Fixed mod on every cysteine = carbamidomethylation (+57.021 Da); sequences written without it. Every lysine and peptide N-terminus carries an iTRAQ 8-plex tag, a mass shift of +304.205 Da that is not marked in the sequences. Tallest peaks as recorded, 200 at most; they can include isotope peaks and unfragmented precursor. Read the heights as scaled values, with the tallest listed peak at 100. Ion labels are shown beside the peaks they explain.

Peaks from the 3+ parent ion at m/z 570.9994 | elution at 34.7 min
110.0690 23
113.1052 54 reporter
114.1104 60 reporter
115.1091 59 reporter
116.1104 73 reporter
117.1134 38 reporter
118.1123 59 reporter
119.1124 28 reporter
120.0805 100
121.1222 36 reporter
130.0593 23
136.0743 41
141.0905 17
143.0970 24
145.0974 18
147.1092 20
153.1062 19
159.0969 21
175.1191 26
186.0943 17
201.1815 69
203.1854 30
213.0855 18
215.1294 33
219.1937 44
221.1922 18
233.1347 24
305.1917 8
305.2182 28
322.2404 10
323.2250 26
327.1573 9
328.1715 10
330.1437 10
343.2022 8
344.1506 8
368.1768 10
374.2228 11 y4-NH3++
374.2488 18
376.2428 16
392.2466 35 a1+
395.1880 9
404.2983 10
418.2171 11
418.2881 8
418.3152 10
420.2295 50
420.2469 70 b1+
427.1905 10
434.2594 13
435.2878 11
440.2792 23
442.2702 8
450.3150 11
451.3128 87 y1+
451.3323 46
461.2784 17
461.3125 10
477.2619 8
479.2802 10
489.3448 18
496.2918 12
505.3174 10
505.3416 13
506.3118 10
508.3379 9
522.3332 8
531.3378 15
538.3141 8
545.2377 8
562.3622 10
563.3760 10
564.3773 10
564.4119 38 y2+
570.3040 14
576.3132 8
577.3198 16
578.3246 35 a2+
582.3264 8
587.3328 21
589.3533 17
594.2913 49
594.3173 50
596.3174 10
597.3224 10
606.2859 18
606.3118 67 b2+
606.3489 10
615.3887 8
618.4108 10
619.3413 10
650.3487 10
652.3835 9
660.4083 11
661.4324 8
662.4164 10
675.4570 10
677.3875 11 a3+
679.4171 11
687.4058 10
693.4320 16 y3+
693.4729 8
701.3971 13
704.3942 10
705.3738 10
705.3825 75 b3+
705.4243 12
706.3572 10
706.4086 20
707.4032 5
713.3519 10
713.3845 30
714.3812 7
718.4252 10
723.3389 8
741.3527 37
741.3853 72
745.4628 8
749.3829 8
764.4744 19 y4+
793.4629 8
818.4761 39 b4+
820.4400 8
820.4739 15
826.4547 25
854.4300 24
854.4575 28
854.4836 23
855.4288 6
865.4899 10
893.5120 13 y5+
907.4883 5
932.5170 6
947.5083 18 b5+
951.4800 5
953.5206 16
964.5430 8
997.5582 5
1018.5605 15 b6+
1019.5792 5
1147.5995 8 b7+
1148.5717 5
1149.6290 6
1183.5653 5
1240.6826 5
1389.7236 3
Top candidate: DWVIEAELK (near certain, 99%)
Mods: only the fixed ones
Precursor mass error: -2.9 ppm
Explained intensity: 33%
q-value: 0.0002
Measured neutral mass: 1709.976 Da

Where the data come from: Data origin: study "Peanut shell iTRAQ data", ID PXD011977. Organism(s): Arachis hypogaea. Digestion enzyme: trypsin. Instrument of acquisition: TripleTOF 5600.